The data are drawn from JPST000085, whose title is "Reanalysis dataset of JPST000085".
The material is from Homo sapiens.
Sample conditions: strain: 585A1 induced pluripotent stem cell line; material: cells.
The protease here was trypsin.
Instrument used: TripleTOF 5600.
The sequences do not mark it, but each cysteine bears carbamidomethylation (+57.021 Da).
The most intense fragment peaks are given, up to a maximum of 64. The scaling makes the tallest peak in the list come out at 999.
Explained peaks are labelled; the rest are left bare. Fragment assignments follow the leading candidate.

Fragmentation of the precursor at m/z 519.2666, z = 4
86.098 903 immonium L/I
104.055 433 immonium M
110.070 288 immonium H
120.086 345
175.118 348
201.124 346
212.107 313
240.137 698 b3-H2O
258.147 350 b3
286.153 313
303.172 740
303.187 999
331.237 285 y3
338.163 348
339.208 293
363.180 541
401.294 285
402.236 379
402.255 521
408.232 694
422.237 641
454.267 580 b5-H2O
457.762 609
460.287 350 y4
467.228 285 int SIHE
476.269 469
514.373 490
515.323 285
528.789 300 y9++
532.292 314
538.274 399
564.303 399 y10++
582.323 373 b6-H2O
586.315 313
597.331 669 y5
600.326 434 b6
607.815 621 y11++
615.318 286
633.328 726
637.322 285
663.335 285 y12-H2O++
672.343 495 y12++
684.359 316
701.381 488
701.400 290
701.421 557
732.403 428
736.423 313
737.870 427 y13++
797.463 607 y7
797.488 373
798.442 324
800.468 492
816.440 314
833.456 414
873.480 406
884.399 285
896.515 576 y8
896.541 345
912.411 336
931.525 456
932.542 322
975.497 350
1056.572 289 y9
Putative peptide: VSALTQMESACVSIHEALK
Probability: 0.99
Modifications: only the fixed ones; Chemical formula: C87H148N24O30S2; Calculated mass: 2073.0235 Da; Error: +6.7 ppm; Intensity explained: 35%; Backbone bonds with an ion: 11 of 18; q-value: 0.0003; Measured neutral mass: 2073.037 Da; Residues whose order the peaks leave open: V1-A3, L4-Q6, S13-I14, A17-K19